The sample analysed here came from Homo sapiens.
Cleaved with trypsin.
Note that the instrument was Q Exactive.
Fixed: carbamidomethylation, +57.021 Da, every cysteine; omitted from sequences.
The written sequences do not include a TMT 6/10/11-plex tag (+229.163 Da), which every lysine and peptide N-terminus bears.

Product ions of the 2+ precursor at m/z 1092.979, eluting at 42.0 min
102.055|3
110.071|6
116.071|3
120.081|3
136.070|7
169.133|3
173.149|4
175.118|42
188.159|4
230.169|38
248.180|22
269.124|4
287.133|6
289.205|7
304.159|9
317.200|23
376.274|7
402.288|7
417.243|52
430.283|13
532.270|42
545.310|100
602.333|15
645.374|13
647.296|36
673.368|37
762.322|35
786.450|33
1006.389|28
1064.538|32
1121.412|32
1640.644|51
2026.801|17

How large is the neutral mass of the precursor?
2183.943 Da, calculated as (m/z − 1.00728) × 2.

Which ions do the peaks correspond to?
- y1, 175.118
- y2, 304.159
- y3, 417.243
- y4, 532.270
- y5, 647.296
- y6, 762.322
- y8, 1006.389
- y9, 1121.412
- y14, 1640.644
- b1, 317.200
- b2, 430.283
- b3, 545.310
- b4, 602.333
- b5, 673.368
- b6, 786.450
- b8, 1064.538
- y2-17, 287.133
- a1, 289.205
- a2, 402.288
- a5, 645.374
- immonium E, 102.055
- cleaved tag, 230.169

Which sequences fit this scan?
SLDGALYDDEDDDDIER
Estimated probability: 99%

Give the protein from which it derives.
DENN domain-containing protein 1B (DENND1B, Q6P3S1), residues 514 to 530.

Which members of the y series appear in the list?
y1, y2, y3, y4, y5, y6, y8, y9 and y14.

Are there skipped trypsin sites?
It has none.